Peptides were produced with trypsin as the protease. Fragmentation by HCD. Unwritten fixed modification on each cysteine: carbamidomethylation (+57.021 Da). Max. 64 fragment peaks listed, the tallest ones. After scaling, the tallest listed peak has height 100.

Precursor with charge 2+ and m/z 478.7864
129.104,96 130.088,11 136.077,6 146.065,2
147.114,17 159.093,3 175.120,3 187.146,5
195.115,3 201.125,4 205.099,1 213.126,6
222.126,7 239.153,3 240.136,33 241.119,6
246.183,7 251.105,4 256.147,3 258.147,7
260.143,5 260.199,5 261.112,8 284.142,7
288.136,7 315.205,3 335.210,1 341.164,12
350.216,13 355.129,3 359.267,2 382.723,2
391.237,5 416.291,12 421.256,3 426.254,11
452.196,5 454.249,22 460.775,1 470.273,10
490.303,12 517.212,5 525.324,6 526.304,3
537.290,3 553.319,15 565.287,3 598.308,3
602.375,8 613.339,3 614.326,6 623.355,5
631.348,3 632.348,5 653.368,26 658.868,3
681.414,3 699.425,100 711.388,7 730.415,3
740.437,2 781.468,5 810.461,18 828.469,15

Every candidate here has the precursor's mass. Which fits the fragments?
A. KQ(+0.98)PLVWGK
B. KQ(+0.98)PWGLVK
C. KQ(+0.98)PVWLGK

B, peptide KQ(+0.98)PWGLVK.

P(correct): 99%
Explained peaks: 699.43 = y6 | 129.10 = y1-H2O | 240.14 = b2-H2O | 454.25 = internal PWGL | 810.46 = b7 | 147.11 = y1 | 553.32 = internal PWGLV | 828.47 = y7 | 350.22 = y6++ | 416.29 = y4 | 341.16 = internal PWG | 130.09 = y1-NH3 | 470.27 = parent-NH3++ | 602.38 = y5 | 258.15 = b2 | 711.39 = b6 | 284.14 = internal PW | 246.18 = y2 | 241.12 = b2-NH3 | 159.09 = W immonium | 256.15 = internal PW-CO | 598.31 = b5 | 359.27 = y3